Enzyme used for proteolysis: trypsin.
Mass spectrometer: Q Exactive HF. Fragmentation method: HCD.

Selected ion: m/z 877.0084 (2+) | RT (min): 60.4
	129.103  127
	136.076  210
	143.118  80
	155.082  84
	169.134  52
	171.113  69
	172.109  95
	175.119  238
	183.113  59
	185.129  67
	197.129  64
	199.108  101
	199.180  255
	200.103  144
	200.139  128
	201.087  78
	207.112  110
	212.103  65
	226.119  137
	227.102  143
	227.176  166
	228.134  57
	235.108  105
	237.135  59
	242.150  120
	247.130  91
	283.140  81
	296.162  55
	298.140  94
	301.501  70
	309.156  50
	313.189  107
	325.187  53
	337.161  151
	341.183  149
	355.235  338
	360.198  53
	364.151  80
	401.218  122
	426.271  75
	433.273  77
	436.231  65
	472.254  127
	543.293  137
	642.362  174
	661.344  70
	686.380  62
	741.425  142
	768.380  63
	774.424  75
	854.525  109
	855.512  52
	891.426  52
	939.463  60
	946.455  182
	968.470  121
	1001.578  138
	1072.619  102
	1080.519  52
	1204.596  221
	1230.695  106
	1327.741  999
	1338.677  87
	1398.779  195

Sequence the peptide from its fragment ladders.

With a charge of 2+, the precursor at m/z 877.0084 amounts to 1752.002 Da as a neutral molecule.

Starting from water plus a proton (19.018), the y series reads from the C-terminus:
y1 175.119: +156.101 = R
y3 401.218: +226.099 = a gap consistent with E + P
y4 472.254: +71.036 = A
y5 543.293: +71.039 = A
y6 642.362: +99.069 = V
y7 741.425: +99.063 = V
y8 854.525: +113.100 = L/I
y9 1001.578: +147.053 = F
y10 1072.619: +71.041 = A
y12 1230.695: +158.076 = a gap consistent with A + S, or G + T
y13 1327.741: +97.046 = P
y14 1398.779: +71.038 = A
Between the last y ion and the whole peptide (MH+): 354.23 = residues left unassigned

b series, read from the N-terminus, starting from a proton (1.007):
b2 227.176: +226.169 = maybe L/I + L/I
b3 355.235: +128.059 = Q
b4 426.271: +71.036 = A

The steps fix [226.169 Da]QAP[158.076 Da]AFLVVAA[226.099 Da]R, where a mass stands for residues that they leave open. Leu and Ile weigh the same, so both are written L.

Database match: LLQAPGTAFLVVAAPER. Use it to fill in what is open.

226.169: LL, 226.168 by calculation
158.076: GT, 158.069 by calculation
226.099: PE, 226.095 by calculation
The peptide's calculated mass is 1751.993 Da.

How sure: 0.99
Annotated peaks: 143.118 is internal-VA-CO, 155.082 is internal-PG, 171.113 is internal-VA, 172.109 is internal-QA-CO, 175.119 is y1, 199.108 is internal-PE-CO, 199.180 is a2, 200.103 is internal-QA, 226.119 is internal-APG, 227.102 is internal-PE, 227.176 is b2, 242.150 is internal-LQ, 298.140 is internal-APE, 313.189 is internal-LQA, 355.235 is b3, 401.218 is y3, 426.271 is b4, 472.254 is y4, 543.293 is y5, 642.362 is y6, 741.425 is y7, 854.525 is y8, 1001.578 is y9, 1072.619 is y10, 1230.695 is y12, 1327.741 is y13, 1398.779 is y14